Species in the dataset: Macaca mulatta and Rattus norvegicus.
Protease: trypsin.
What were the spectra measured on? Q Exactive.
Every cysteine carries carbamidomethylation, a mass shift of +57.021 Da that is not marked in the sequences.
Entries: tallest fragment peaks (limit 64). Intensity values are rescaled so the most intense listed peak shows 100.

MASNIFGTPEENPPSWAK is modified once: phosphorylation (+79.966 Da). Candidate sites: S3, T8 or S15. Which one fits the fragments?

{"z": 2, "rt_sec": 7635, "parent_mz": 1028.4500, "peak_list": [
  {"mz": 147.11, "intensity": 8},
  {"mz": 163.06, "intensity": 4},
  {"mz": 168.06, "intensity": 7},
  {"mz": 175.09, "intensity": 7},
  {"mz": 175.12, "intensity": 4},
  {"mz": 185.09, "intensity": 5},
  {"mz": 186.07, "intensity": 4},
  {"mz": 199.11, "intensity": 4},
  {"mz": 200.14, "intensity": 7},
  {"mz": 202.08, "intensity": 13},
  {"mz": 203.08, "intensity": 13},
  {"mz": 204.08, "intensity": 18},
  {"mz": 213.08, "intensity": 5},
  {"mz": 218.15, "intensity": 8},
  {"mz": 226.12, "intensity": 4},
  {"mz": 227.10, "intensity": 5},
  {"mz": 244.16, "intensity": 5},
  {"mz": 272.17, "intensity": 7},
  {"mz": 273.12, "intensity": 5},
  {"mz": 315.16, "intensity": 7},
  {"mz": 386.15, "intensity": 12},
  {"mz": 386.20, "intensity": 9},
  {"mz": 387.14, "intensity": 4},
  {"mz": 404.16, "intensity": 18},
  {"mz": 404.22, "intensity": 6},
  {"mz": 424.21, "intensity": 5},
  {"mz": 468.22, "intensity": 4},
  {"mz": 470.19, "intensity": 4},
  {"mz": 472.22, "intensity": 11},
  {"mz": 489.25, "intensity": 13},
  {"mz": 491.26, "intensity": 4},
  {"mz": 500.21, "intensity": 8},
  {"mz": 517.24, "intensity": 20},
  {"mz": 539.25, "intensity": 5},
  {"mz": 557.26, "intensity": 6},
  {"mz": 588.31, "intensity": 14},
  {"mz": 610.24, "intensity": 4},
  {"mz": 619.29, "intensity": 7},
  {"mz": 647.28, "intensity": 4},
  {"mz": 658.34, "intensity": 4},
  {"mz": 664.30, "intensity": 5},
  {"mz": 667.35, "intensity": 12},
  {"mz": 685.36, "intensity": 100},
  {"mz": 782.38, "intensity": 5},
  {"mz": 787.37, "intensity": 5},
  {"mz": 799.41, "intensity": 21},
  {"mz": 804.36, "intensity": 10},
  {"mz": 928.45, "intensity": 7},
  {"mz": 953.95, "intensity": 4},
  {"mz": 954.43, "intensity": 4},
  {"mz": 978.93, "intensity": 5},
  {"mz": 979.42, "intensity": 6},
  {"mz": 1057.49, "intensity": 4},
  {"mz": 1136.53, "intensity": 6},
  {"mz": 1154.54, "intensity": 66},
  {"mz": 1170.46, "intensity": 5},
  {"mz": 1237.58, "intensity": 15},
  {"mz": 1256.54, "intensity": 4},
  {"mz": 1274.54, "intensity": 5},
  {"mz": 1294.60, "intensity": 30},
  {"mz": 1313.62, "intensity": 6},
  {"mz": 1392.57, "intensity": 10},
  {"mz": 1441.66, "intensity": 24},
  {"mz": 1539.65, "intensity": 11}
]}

Fits T8, not S3: b4 at 404.16, b5 at 517.24 and y13 at 1539.65. y6 at 685.36, y7 at 799.41 and y10 at 1154.54 will fit T8 but will not fit S15. It sits on T8: MASNIFGT[Phospho]PEENPPSWAK.

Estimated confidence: very strong, 99%
Ions assigned: y1 147.11, a2 175.09, int(PS) 185.09, int(PE-CO) 199.11, y2-H2O 200.14, int(SN) 202.08, b2 203.08, y2 218.15, int(PE) 227.10, int(ASN) 273.12, int(SNI) 315.16, b4-H2O 386.15, int(ASNI) 386.20, b4 404.16, y3 404.22, int(PPSW) 468.22, int(PEEN) 470.19, a5 489.25, y4 491.26, b5-NH3 500.21, b5 517.24, int(PPSWA) 539.25, y5 588.31, y11-H3PO4++ 619.29, b6-NH3 647.28, b6 664.30, y6-H2O 667.35, y6 685.36, y7-NH3 782.38, y7 799.41, b8-H3PO4 804.36, y8 928.45, y9 1057.49, y10-H2O 1136.53, y10 1154.54, y11-H3PO4 1237.58, y12-H3PO4 1294.60, y12 1392.57, y13-H3PO4 1441.66, y13 1539.65